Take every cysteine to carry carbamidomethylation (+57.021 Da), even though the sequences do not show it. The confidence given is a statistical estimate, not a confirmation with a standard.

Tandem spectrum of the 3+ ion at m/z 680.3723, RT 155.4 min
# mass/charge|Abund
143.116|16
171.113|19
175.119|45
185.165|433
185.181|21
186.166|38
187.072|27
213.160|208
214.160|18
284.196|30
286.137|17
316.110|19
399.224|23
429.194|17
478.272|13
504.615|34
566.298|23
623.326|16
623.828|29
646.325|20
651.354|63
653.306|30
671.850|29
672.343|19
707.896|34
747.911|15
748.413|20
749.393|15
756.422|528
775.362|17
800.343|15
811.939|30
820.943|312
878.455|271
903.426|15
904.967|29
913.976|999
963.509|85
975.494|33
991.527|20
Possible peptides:
1) LVADEPLGLRPEMTASIAR (prob. 98%)
Monoisotopic mass: 2038.0881 Da; Error: +3.4 ppm; Bonds covered: 11 of 18; Neutral mass: 2038.095 Da
Fragment assignments: 175.12 is y(1), 749.39 is y(7), 975.49 is y(9), 566.30 is y(10) 2+, 651.35 is y(12) 2+, 707.90 is y(13) 2+, 756.42 is y(14) 2+, 820.94 is y(15) 2+, 913.98 is y(17) 2+, 963.51 is y(18) 2+, 213.16 is b(2), 284.20 is b(3), 399.22 is b(4), 747.91 is y(14)-NH3 2+, 811.94 is y(15)-H2O 2+, 904.97 is y(17)-H2O 2+, 185.17 is a(2), 171.11 is int. VA, 187.07 is int. AD, 748.41 is y(14)-NH3 2+ isotope

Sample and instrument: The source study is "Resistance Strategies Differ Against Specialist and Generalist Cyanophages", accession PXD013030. Experimental condition: organism: Synechococcus; treatment: cyanophage infection. Proteolytic enzyme: trypsin. MS2 spectra: HCD, acquired on Q Exactive.